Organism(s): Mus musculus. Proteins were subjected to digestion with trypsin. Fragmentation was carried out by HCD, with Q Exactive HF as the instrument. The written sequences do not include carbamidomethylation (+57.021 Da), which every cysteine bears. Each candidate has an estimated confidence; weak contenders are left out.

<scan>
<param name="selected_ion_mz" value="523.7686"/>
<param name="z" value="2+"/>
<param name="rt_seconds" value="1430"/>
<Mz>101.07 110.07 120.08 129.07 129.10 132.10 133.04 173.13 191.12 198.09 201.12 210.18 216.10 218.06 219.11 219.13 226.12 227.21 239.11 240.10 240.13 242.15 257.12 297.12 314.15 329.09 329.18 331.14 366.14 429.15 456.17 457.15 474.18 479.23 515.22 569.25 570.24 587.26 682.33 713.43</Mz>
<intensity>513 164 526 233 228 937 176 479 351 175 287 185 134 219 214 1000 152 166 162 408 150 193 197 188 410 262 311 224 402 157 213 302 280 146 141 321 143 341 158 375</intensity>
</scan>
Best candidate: QQGCLLQSL (99%)
Error: +0.0 ppm; Share of listed intensity explained: 62%; Bond coverage: 6 of 8; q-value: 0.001; From protein: NACHT, LRR and PYD domains-containing protein 3 (Nlrp3, Q8R4B8); Taxon: Mus musculus; Cleavage: one end was not made by the enzyme
Fragment assignments: 101.07 a1 | 132.10 y1 | 133.04 imm C(cam) | 198.09 int(QS-H2O) | 201.12 y2-H2O | 216.10 int(QS) | 218.06 int(GC) | 219.13 y2 | 239.11 b2-H2O | 240.10 b2-NH3 | 242.15 int(LQ) | 257.12 b2 | 297.12 b3-NH3 | 314.15 b3 | 329.18 y3-H2O | 331.14 int(GCL) | 456.17 b4-H2O | 457.15 b4-NH3 | 474.18 b4 | 569.25 b5-H2O | 587.26 b5 | 682.33 b6-H2O